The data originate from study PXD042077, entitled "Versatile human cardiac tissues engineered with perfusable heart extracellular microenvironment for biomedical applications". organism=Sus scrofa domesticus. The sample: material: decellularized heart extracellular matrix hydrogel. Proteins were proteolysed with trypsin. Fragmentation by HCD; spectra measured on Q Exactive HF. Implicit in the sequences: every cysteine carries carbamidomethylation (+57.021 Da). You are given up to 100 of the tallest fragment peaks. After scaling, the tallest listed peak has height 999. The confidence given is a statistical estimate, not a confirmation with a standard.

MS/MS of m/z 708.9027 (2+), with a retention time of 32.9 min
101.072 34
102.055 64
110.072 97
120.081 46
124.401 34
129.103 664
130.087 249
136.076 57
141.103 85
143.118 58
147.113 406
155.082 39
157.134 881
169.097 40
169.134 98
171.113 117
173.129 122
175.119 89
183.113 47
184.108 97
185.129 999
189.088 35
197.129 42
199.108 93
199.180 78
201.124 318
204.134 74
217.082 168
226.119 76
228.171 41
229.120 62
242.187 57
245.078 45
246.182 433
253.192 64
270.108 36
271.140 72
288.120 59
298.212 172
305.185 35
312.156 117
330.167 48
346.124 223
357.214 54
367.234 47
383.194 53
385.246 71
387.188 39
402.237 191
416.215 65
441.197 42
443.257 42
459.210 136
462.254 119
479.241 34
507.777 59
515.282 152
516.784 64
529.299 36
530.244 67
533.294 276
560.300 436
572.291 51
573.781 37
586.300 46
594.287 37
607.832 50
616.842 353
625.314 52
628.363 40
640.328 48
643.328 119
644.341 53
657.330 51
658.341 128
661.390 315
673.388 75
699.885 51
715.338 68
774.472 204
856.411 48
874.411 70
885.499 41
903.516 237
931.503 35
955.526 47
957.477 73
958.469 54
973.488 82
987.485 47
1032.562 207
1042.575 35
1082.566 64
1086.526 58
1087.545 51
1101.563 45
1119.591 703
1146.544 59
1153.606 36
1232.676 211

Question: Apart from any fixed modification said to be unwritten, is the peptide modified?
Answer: Negative.

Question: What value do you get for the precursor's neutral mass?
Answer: 1415.791 Da, calculated as (m/z − 1.00728) × 2.

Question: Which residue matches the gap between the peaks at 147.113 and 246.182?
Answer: A difference of 99.069 is observed; it matches valine (V), residue mass 99.068.

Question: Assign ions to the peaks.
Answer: 102.06 is imm. E, 129.10 is y1-H2O+, 130.09 is y1-NH3+, 147.11 is y1+, 157.13 is a2+, 173.13 is int IS-CO, 183.11 is int IS-H2O, 185.13 is b2+, 189.09 is int SE-CO, 201.12 is int IS, 217.08 is int SE, 228.17 is y2-H2O+, 229.12 is int EV, 242.19 is int IK, 246.18 is y2+, 270.11 is int ASE-H2O, 288.12 is int ASE, 298.21 is b3+, 312.16 is int ISE-H2O, 330.17 is int ISE, 346.12 is int SEE, 357.21 is y3-H2O+, 367.23 is b4-H2O+, 385.25 is b4+, 387.19 is int ASEV, 416.22 is int KASE, 443.26 is y8-H2O++, 459.21 is int ISEE, 462.25 is y4+, 507.78 is y9-H2O++, 515.28 is y5-H2O+, 516.78 is y9++, 533.29 is y5+, 560.30 is y10++, 607.83 is y11-H2O++, 616.84 is y11++, 625.31 is b6-H2O+, 643.33 is b6+, 661.39 is y6+, 673.39 is y12++, 774.47 is y7+, 885.50 is y8-H2O+, 903.52 is y8+, 1032.56 is y9+, 1042.58 is b10+, 1119.59 is y10+, 1153.61 is b11-H2O+, 1232.68 is y11+

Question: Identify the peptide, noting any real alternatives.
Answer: ALISEEIKASEVK (confidence 0.99)

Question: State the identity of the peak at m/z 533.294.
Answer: The signal at m/z 533.294 is annotated y5+: the last 5 residues (ASEVK), charge 1+.

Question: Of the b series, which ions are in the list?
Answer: b2, b3, b4, b6 and b10.